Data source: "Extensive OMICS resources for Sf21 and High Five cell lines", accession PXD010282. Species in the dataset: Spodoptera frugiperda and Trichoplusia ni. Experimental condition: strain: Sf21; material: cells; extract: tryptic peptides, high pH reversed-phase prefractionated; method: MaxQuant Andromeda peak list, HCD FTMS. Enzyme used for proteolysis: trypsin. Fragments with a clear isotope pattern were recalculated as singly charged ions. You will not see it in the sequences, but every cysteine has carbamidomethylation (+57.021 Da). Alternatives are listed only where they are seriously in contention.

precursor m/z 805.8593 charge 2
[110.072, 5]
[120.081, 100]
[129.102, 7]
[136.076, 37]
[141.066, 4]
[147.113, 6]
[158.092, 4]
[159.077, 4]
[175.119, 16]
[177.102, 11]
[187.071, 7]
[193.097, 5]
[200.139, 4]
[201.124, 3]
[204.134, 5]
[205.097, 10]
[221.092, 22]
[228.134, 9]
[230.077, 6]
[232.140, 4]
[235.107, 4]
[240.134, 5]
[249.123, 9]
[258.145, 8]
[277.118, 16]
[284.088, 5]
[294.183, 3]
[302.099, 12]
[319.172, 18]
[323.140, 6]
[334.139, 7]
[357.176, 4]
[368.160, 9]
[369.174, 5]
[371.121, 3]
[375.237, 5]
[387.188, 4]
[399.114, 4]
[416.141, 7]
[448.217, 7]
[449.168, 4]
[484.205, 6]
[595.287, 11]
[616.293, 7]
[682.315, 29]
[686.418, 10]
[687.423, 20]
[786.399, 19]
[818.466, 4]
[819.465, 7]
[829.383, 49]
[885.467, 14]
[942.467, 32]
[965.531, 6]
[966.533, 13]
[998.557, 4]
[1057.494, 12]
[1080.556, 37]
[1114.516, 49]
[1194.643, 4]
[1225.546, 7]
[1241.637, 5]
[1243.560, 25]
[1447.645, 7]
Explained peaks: imm(F) = 120.081; imm(Y) = 136.076; y1-NH3 = 158.092; internal EG-CO = 159.077; y1 = 175.119; internal GF-CO = 177.102; internal EG = 187.071; a2 = 193.097; internal GF = 205.097; b2 = 221.092; y2 = 232.140; internal FS = 235.107; internal FE-CO = 249.123; internal FE = 277.118; internal EGD-H2O = 284.088; internal EGD = 302.099; y3 = 319.172; internal GFE = 334.139; b3 = 368.160; y4 = 448.217; internal FEGD = 449.168; y5 = 595.287; y6 = 682.315; y7 = 829.383; y8 = 942.467; y9 = 1057.494; y10 = 1114.516; y11-H2O = 1225.546; y11 = 1243.560; y13 = 1447.645
Candidate sequences:
#1 YGFEGDIFSFESGR (very high, 99%)
Error: -0.5 ppm
Cleavages seen: 13 of 13
Observed mass: 1609.704 Da